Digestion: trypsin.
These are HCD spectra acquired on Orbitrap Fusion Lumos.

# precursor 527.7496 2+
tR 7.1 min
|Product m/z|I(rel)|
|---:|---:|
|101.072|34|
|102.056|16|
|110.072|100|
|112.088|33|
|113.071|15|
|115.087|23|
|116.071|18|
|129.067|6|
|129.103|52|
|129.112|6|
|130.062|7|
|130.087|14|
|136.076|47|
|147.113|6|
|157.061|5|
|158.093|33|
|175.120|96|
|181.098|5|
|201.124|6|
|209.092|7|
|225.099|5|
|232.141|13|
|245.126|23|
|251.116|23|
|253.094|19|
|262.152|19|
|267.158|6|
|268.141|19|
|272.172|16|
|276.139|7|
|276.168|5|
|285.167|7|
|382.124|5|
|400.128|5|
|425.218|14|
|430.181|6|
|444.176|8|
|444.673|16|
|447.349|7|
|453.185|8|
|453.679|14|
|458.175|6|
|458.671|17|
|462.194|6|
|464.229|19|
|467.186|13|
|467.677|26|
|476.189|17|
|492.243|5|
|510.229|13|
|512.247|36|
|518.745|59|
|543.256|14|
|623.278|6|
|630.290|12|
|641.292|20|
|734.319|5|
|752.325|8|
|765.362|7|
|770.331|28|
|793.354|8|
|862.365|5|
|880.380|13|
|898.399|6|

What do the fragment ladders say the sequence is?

A neutral mass of 1053.485 Da follows from the precursor at m/z 527.7496 with charge 2+.

y series, C-terminal residue first, counted from water plus a proton (19.018):
y1 175.120: +156.102 = R
y2 262.152: +87.032 = S
y3 425.218: +163.066 = Y
y4 512.247: +87.029 = S
y5 641.292: +129.045 = E
y6 770.331: +129.039 = E
Mass difference, last y ion to MH+: 284.16 = a gap that could be Q + R

b ladder (N-terminus first), start = proton (1.007):
b2 285.167: +284.160 = a gap that could be Q + R
b4 543.256: +258.089 = a mass that would fit E + E
b5 630.290: +87.034 = S
b6 793.354: +163.064 = Y
b7 880.380: +87.026 = S
(MH+ - H2O) less the final b ion: 156.10 = R

Together the steps give [gap 284.160]EESYSR, with each open stretch written as its mass.

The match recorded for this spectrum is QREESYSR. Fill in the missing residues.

The gap of 284.160 is QR, calculated 284.160.
Total: 1053.484 Da calculated, 1053.485 Da from the precursor.

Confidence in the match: firm, 99%
Peak annotations:
ion	m/z
a1	101.072
immonium E	102.056
immonium R-NH3	112.088
immonium R	129.112
immonium Y	136.076
y1-NH3	158.093
y1	175.120
y2-NH3	245.126
y2	262.152
b2-H2O	267.158
b2-NH3	268.141
b2	285.167
y3	425.218
y4	512.247
parent-H2O++	518.745
b4	543.256
y5-H2O	623.278
b5	630.290
y5	641.292
y6-H2O	752.325
y6	770.331
b6	793.354
b7-H2O	862.365
b7	880.380